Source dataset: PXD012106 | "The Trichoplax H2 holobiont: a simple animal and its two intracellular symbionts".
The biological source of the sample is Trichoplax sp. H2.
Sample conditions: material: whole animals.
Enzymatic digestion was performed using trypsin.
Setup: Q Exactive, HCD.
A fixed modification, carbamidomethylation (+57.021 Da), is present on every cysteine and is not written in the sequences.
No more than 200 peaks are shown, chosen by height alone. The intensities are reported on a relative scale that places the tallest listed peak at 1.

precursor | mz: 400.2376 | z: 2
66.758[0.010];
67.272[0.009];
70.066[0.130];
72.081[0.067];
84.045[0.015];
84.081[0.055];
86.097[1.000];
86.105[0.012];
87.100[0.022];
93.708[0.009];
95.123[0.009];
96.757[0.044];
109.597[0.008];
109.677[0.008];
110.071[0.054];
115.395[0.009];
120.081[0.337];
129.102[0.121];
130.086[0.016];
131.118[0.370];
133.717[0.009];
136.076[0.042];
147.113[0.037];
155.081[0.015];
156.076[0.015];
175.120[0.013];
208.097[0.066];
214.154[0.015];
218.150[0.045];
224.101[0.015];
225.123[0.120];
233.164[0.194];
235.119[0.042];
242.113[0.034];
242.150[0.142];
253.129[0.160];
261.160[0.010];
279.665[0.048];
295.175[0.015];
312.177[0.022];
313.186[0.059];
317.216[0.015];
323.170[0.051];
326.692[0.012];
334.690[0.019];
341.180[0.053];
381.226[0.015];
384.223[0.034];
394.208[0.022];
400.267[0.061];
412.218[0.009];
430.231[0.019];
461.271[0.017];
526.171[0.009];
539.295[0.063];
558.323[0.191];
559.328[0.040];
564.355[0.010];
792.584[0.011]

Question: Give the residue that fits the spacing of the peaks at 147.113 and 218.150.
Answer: The spacing comes out at 71.037. That corresponds to alanine (A), residue mass 71.037.

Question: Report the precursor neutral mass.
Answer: Neutral mass: 798.461 Da; formula: (m/z − 1.00728) × 2.

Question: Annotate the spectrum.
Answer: 147.113: y1 | 218.150: y2 | 317.216: y3 | 461.271: y5 | 558.323: y6 | 279.665: y6^2 | 242.150: b2 | 129.102: y1-18 | 130.086: y1-17 | 334.690: y7-18^2 | 225.123: b2-17 | 214.154: a2 | 155.081: int PG | 224.101: int PGS-18 | 242.113: int PGS | 341.180: int PGSV | 412.218: int PGSVA | 70.066: imm(P) | 72.081: imm(V) | 84.045: imm(Q-17) | 84.081: imm(K-17) | 86.097: imm(L/I) | 87.100: imm(L/I) isotope | 559.328: y6 isotope

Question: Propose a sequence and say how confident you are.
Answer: LQPGSVAK (confident)